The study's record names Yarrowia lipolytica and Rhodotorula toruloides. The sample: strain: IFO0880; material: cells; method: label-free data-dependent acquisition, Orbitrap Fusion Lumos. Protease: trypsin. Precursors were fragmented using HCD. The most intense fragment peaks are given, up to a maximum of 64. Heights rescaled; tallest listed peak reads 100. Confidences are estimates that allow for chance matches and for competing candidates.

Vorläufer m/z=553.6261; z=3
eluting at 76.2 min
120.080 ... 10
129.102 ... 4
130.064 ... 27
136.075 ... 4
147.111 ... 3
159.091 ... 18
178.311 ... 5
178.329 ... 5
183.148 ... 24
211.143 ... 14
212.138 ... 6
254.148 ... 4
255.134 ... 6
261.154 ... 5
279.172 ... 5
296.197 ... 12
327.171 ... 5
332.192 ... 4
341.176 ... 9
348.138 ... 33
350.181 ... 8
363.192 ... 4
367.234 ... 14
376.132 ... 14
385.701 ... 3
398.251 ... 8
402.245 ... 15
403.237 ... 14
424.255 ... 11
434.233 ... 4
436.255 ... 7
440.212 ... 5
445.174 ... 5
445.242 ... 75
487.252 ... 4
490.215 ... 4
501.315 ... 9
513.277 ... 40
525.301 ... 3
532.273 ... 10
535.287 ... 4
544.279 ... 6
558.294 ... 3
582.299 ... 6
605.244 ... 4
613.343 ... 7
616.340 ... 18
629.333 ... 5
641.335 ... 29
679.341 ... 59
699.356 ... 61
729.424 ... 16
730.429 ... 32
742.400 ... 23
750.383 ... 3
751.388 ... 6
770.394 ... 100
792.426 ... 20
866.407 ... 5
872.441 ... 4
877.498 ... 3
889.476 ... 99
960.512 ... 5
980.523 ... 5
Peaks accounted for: y1 = 147.111; y2 = 261.154; y3 = 332.192; y5 = 532.273; y6 = 679.341; y7 = 792.426; y8 = 889.476; y8 2+ = 445.242; y9 = 960.512; b4 = 398.251; b5 = 513.277; b6 = 699.356; b6 2+ = 350.181; b7 = 770.394; b7 2+ = 385.701; b9 = 980.523; y1-H2O = 129.102; y8-NH3 = 872.441; b6-H2O 2+ = 341.176; a7 = 742.400; PI-CO internal = 183.148; PI internal = 211.143; PIFE internal = 487.252; PIFEA internal = 558.294; F immonium = 120.080; W immonium = 159.091
Putative peptide: RGALDWAPIFEAANK
Match confidence: 99%
Other contenders: -
PTMs: none
Elemental formula: C76H115N21O21
Theoretical neutral mass: 1657.8576 Da
Precursor error: -0.7 ppm
Cleavages seen: 10 of 14
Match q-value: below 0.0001